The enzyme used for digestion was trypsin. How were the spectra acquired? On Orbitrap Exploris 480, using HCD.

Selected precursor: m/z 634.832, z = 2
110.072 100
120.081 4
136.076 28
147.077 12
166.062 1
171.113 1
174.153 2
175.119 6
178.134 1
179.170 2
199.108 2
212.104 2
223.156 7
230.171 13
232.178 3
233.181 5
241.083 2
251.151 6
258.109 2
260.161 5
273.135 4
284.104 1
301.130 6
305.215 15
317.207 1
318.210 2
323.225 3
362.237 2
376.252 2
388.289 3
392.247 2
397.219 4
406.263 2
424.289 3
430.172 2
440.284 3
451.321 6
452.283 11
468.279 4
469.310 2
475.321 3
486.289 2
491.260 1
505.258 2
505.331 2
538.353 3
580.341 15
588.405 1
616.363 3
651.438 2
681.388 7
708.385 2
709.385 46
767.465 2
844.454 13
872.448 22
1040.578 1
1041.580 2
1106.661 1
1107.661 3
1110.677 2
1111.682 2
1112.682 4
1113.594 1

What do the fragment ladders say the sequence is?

Precursor at m/z 634.832 and 2+, hence neutral mass 1267.649 Da.

We read the y series from the C-terminus, starting from water plus a proton (19.018):
y1 147.077: +128.059 = Q
y2 260.161: +113.084 = L/I
y3 397.219: +137.058 = H
Last y ion to whole peptide (MH+): 871.44 = a gap of unknown composition

Series: b; read from: N-terminus; start: a proton (1.007):
b1 452.283: +451.276 = F with the terminal +304.21
b2 580.341: +128.058 = Q
b3 709.385: +129.044 = E
b4 872.448: +163.063 = Y
Gap between the last b ion and the whole peptide (MH+, less water): 378.20 = a gap of unknown composition

Peptide: (+304.21)-FQEYHIQ | calculated mass: 1267.652 Da. Telling L from I takes more than these masses.

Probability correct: 95%
Fragment annotation:
y1 147.08
y2 260.16
y3 397.22
b1 452.28
b2 580.34
b3 709.39
b4 872.45
b5²⁺ 505.26
a1 424.29
a3 681.39
a4 844.45
internal HI-CO 223.16
internal HI 251.15
internal QE 258.11
internal YH-CO 273.14
internal YH 301.13
internal EYH 430.17
imm(H) 110.07
imm(F) 120.08
imm(Y) 136.08
tag ion 305.22